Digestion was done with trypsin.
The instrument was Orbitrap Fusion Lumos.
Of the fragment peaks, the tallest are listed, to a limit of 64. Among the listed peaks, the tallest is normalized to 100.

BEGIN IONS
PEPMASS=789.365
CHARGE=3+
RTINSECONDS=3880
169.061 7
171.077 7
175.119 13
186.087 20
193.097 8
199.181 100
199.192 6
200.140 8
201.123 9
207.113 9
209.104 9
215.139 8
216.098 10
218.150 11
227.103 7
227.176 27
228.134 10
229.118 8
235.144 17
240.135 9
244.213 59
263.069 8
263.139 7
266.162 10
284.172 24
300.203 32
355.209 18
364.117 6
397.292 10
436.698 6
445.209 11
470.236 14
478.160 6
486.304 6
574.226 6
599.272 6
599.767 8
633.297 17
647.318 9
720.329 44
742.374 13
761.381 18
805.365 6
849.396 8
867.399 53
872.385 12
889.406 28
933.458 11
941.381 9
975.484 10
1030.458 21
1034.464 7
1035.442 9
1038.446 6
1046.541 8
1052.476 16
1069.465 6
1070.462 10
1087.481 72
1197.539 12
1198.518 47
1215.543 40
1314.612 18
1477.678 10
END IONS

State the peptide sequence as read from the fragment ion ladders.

For precursor m/z 789.365 and charge 3+: neutral mass 2365.073 Da.

Take water plus a proton (19.018) as the start and read the y series from the C-terminus:
y2 284.172: +265.154 = tentatively H + K, order unknown
y3 355.209: +71.037 = A
y4 470.236: +115.027 = D
y5 633.297: +163.061 = Y
y6 720.329: +87.032 = S
y7 867.399: +147.070 = F
y8 1030.458: +163.059 = Y
y9 1087.481: +57.023 = G
y10 1215.543: +128.062 = Q
y11 1314.612: +99.069 = V
y12 1477.678: +163.066 = Y
From the last y ion to the whole peptide (MH+): 888.40 = a stretch of undetermined residues

Beginning at a proton (1.007), read the b ions from the N-terminus:
b2 227.176: +226.169 = maybe L/I + L/I
b? 742.374: +515.198 = a stretch of undetermined residues
b? 889.406: +147.032 = M(+15.99)
b? 1052.476: +163.070 = Y

Result: <226.169><515.198>M[+15.9949]YVQGYFSYDA<265.154>, incomplete where a mass is shown.

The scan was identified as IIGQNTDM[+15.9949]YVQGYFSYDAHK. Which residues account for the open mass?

226.169 Da is II, whose residues add up to 226.168.
515.198 Da is GQNTD, whose residues add up to 515.198.
265.154 Da is HK, whose residues add up to 265.154.
The whole peptide comes to 2365.068 Da, against 2365.073 measured.

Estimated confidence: secure, 99%
What each peak is:
186.087 → internal GQ
199.181 → a2
200.140 → internal VQ-CO
209.104 → internal AH
216.098 → internal NT
227.176 → b2
228.134 → internal VQ
235.144 → internal YV-CO
263.069 → internal DM[+15.9949]
263.139 → internal YV
266.162 → y2-H2O
284.172 → y2
355.209 → y3
364.117 → internal TDM[+15.9949]
470.236 → y4
478.160 → internal NTDM[+15.9949]
599.272 → y10-H2O^2
599.767 → y10-NH3^2
633.297 → y5
720.329 → y6
742.374 → b7
849.396 → y7-H2O
867.399 → y7
872.385 → b8-NH3
889.406 → b8
1030.458 → y8
1034.464 → b9-H2O
1035.442 → b9-NH3
1052.476 → b9
1069.465 → y9-H2O
1070.462 → y18^2
1087.481 → y9
1197.539 → y10-H2O
1198.518 → y10-NH3
1215.543 → y10
1314.612 → y11
1477.678 → y12